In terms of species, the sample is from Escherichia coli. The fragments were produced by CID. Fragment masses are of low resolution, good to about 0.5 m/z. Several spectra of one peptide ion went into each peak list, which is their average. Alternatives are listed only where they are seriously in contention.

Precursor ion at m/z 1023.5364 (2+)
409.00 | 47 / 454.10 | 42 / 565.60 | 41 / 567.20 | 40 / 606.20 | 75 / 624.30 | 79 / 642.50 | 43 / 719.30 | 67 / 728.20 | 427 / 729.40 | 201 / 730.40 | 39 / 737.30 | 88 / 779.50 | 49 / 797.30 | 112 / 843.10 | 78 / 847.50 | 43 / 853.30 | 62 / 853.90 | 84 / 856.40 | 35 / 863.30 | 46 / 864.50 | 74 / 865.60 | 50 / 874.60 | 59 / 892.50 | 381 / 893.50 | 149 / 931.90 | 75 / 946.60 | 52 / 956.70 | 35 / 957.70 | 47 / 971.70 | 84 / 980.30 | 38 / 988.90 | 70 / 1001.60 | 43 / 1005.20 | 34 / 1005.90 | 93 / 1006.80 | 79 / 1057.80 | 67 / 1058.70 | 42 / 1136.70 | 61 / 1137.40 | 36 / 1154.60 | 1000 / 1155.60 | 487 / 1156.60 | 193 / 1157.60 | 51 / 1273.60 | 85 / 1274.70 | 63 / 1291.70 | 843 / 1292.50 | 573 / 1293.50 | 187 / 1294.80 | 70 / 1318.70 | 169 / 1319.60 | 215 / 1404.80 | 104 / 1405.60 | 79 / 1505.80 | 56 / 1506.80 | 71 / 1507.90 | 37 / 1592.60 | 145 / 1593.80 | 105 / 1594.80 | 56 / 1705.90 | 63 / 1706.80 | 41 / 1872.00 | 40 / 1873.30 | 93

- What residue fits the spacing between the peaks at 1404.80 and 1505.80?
  The gap is 101.00, which matches threonine (T), residue mass 101.05.

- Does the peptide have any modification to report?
  No, there is none to report.

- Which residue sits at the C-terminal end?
  Arginine, written R.

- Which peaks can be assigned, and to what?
  y6 728.20, y10 1154.60, y11 +H 1291.70, y12 +I 1404.80, y13 +T 1505.80, y14 +S 1592.60, y14^2 797.30, y15 +I 1705.90, y15^2 853.90, b5 454.10, b7 +ST 642.50, b9 +IH 892.50, b13 1318.70, b18 1872.00, y10-H2O 1136.70, y10-NH3 1137.40, y11-H2O 1273.60, b7-H2O 624.30, b8-H2O 737.30, b9-H2O 874.60, b10-H2O 971.70, a9 864.50, b9 M+1 893.50, y10 M+1 1155.60, y11 M+1 1292.50, y15 M+1 1706.80

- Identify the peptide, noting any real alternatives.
  LAGVISTIHPTLDYAGFDR
Confidence: secure, 99%

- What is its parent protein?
  Fatty acid oxidation complex subunit alpha (fadB, P21177), residues 374 to 392.

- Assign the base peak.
  m/z 1154.60 is assigned as y10, that is, the last 10 residues (PTLDYAGFDR), charge 1+.

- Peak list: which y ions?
  y6, y10, y11, y12, y13, y14 and y15.